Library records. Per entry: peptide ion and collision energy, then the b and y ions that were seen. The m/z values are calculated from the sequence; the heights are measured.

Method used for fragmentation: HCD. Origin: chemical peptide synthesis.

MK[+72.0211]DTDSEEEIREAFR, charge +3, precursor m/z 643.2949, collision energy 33
175.119 ... 12 (y1)
322.187 ... 1 (y2)
332.164 ... 10 (b2)
393.224 ... 4 (y3)
396.230 ... 7 (y6++)
447.191 ... 4 (b3)
460.751 ... 4 (y7++)
522.267 ... 2 (y4)
525.272 ... 6 (y8++)
589.794 ... 2 (y9++)
633.310 ... 29 (y10++)
690.823 ... 12 (y11++)
741.347 ... 38 (y12++)
798.860 ... 100 (y13++)
803.849 ... 1 (b13++)
898.919 ... 34 (y14++)

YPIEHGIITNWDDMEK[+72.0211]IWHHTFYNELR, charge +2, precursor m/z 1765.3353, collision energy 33
175.119 ... 28 (y1)
261.123 ... 14 (b2)
288.203 ... 45 (y2)
374.207 ... 11 (b3)
417.246 ... 16 (y3)
503.250 ... 40 (b4)
531.289 ... 28 (y4)
694.352 ... 33 (y5)
841.420 ... 48 (y6)
923.499 ... 72 (b8)
942.468 ... 72 (y7)
1079.527 ... 100 (y8)
1138.589 ... 15 (b10)
1216.586 ... 68 (y9)
1324.668 ... 15 (b11)
1402.665 ... 77 (y10)
1439.695 ... 35 (b12)
1515.749 ... 16 (y11)
1554.722 ... 27 (b13)
1715.865 ... 19 (y12)
1975.948 ... 14 (y14)

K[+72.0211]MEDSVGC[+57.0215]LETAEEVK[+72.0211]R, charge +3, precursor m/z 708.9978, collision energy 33
175.119 ... 36 (y1)
302.177 ... 3 (y4++)
332.164 ... 13 (b2)
375.235 ... 23 (y2)
381.671 ... 8 (b6++)
410.181 ... 10 (b7++)
461.206 ... 12 (b3)
474.303 ... 36 (y3)
576.233 ... 11 (b4)
603.346 ... 45 (y4)
663.265 ... 20 (b5)
732.389 ... 79 (y5)
761.824 ... 4 (b13++)
762.334 ... 18 (b6)
803.426 ... 62 (y6)
819.355 ... 14 (b7)
904.473 ... 100 (y7)
1033.516 ... 58 (y8)
1146.600 ... 14 (y9)

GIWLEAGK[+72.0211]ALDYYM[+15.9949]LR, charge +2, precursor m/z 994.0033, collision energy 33
171.113 ... 13 (b2)
175.119 ... 36 (y1)
288.203 ... 17 (y2)
357.192 ... 100 (b3)
435.238 ... 15 (y3)
464.250 ... 2 (b8++)
470.276 ... 21 (b4)
598.302 ... 14 (y4)
599.319 ... 15 (b5)
670.356 ... 8 (b6)
727.377 ... 7 (b7)
761.365 ... 45 (y5)
876.392 ... 33 (y6)
927.493 ... 8 (b8)
989.476 ... 36 (y7)
998.531 ... 11 (b9)
1060.513 ... 60 (y8)
1260.629 ... 14 (y9)
1317.651 ... 55 (y10)
1388.688 ... 46 (y11)
1389.705 ... 32 (b12)
1517.730 ... 31 (y12)
1630.815 ... 6 (y13)

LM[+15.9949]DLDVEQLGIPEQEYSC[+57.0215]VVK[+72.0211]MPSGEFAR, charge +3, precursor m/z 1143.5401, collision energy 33
175.119 ... 6 (y1)
246.156 ... 2 (y2)
382.190 ... 2 (y7++)
393.224 ... 5 (y3)
522.267 ... 1 (y4)
579.289 ... 4 (y5)
597.303 ... 1 (y10++)
666.321 ... 3 (y6)
763.373 ... 100 (y7)
894.414 ... 47 (y8)
1094.530 ... 40 (y9)
1193.598 ... 33 (y10)
1268.103 ... 2 (b21++)
1292.667 ... 5 (y11)

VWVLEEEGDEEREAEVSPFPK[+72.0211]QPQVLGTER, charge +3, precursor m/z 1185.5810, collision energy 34
175.119 ... 38 (y1)
286.155 ... 100 (b2)
385.223 ... 28 (b3)
462.231 ... 15 (y4)
575.315 ... 10 (y5)
614.338 ... 41 (y10++)
627.350 ... 11 (b5)
662.865 ... 30 (y11++)
899.495 ... 96 (y8)
1027.553 ... 27 (y9)
1120.587 ... 8 (y19++)
1227.669 ... 12 (y10)
1324.722 ... 78 (y11)
1400.175 ... 9 (y24++)
1471.790 ... 11 (y12)
1568.843 ... 25 (y13)
1655.875 ... 13 (y14)

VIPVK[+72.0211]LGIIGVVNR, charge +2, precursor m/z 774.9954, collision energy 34
175.119 ... 13 (y1)
213.160 ... 10 (b2)
289.162 ... 4 (y2)
310.213 ... 4 (b3)
388.230 ... 8 (y3)
409.281 ... 1 (b4)
487.299 ... 3 (y4)
544.320 ... 34 (y5)
570.859 ... 3 (y10++)
609.397 ... 6 (b5)
657.404 ... 31 (y6)
668.919 ... 31 (y12++)
722.481 ... 2 (b6)
725.461 ... 2 (y13++)
770.488 ... 14 (y7)
779.503 ... 2 (b7)
827.510 ... 100 (y8)
940.594 ... 72 (y9)
1140.710 ... 60 (y10)
1239.778 ... 11 (y11)
1336.831 ... 49 (y12)

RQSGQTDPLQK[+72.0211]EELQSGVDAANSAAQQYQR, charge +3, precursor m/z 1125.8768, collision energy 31
175.119 ... 61 (y1)
215.114 ... 3 (b4++)
285.167 ... 19 (b2)
303.178 ... 36 (y2)
372.199 ... 20 (b3)
429.220 ... 8 (b4)
466.241 ... 30 (y3)
557.279 ... 25 (b5)
594.299 ... 24 (y4)
656.336 ... 30 (b11++)
658.327 ... 25 (b6)
720.857 ... 42 (b12++)
722.358 ... 68 (y5)
773.354 ... 100 (b7)
785.379 ... 22 (b13++)
793.395 ... 60 (y6)
841.921 ... 13 (b14++)
847.398 ... 20 (y16++)
864.432 ... 26 (y7)
949.466 ... 23 (b16++)
951.464 ... 32 (y8)
983.490 ... 57 (b9)
1027.511 ... 29 (b18++)
1065.507 ... 52 (y9)
1085.025 ... 15 (b19++)
1111.549 ... 38 (b10)
1120.543 ... 16 (b20++)
1133.041 ... 2 (y20++)
1136.544 ... 83 (y10)
1207.581 ... 37 (y11)
1256.599 ... 3 (b23++)
1311.665 ... 17 (b11)
1322.608 ... 48 (y12)
1391.666 ... 21 (b26++)
1421.677 ... 14 (y13)
1440.708 ... 36 (b12)
1478.698 ... 21 (y14)
1565.730 ... 40 (y15)
1569.750 ... 11 (b13)
1682.834 ... 10 (b14)
1693.789 ... 11 (y16)
1810.893 ... 1 (b15)
1897.925 ... 2 (b16)

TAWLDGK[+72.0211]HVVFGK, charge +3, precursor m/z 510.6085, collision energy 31
147.113 ... 27 (y1)
173.092 ... 100 (b2)
204.134 ... 70 (y2)
275.173 ... 1 (y5++)
343.703 ... 8 (y6++)
351.203 ... 66 (y3)
359.171 ... 18 (b3)
443.761 ... 3 (y7++)
450.271 ... 30 (y4)
472.272 ... 40 (y8++)
529.785 ... 67 (y9++)
549.340 ... 19 (y5)
586.327 ... 84 (y10++)
587.282 ... 1 (b5)
679.367 ... 46 (y11++)
686.398 ... 26 (y6)
714.885 ... 4 (y12++)
844.420 ... 1 (b7)
886.515 ... 3 (y7)
943.536 ... 18 (y8)
1058.563 ... 45 (y9)
1080.547 ... 1 (b9)
1171.647 ... 14 (y10)
1179.616 ... 1 (b10)
1357.726 ... 1 (y11)

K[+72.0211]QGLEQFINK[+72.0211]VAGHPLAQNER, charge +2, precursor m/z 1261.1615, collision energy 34
175.119 ... 30 (y1)
329.182 ... 21 (b2)
386.203 ... 16 (b3)
499.287 ... 8 (b4)
546.263 ... 12 (y4)
617.300 ... 15 (y5)
628.330 ... 8 (b5)
827.437 ... 100 (y7)
964.496 ... 22 (y8)
1021.517 ... 35 (y9)
1092.554 ... 53 (y10)
1191.623 ... 27 (y11)
1391.739 ... 14 (y12)
1505.782 ... 29 (y13)
1618.866 ... 15 (y14)
1765.934 ... 6 (y15)

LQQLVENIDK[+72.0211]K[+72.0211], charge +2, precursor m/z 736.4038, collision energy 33
370.208 ... 100 (b3)
483.293 ... 30 (b4)
582.361 ... 5 (b5)
711.404 ... 1 (b6)
761.404 ... 22 (y5)
890.447 ... 37 (y6)
989.515 ... 92 (y7)
1102.599 ... 59 (y8)